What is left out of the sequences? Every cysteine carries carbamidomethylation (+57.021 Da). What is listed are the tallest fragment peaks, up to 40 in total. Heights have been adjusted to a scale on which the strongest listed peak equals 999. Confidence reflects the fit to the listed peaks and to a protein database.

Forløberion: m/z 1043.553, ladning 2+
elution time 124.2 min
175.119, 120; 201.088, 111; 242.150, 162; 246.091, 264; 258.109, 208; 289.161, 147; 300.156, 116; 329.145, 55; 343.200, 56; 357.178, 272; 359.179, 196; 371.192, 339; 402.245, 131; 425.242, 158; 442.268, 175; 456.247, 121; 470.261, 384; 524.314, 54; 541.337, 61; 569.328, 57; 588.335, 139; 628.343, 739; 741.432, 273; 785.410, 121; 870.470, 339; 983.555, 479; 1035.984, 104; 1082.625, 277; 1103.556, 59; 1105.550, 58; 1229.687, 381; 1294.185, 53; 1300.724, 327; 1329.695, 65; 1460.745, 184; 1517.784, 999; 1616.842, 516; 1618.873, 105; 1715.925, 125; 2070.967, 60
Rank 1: LGAEVVGCAFVIELPELGGR (high, 99%)
Modified residues: only the fixed ones | Formula: C93H152N24O28S | Calculated mass: 2085.0929 Da | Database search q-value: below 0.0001 | Organism: Paracoccus denitrificans | Order not fixed by the main ion series: L1-A3, P15-E16
Identified fragments:
y_1 175.119
AE internal 201.088
b_3 242.150
GAE internal 258.109
y_3 289.161
AEV internal 300.156
a_4 343.200
GAEV internal 357.178
b_4 371.192
y_4 402.245
a_5 442.268
b_5 470.261
a_6 541.337
b_6 569.328
y_6 628.343
y_7 741.432
y_8 870.470
y_9 983.555
y_10 1082.625
b_11 1103.556
y_11 1229.687
y_12 1300.724
y_13 1460.745
y_14 1517.784
y_15 1616.842
y_16 1715.925

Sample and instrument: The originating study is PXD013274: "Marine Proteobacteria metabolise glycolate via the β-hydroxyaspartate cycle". Sample source (organism): Paracoccus denitrificans PD1222. Recorded for this sample: strain: PD1222; material: cells; time: mid-exponential phase; extract: SDS lysate, tryptic peptides (SP3). The proteins had been digested by trypsin. Measured on Q Exactive.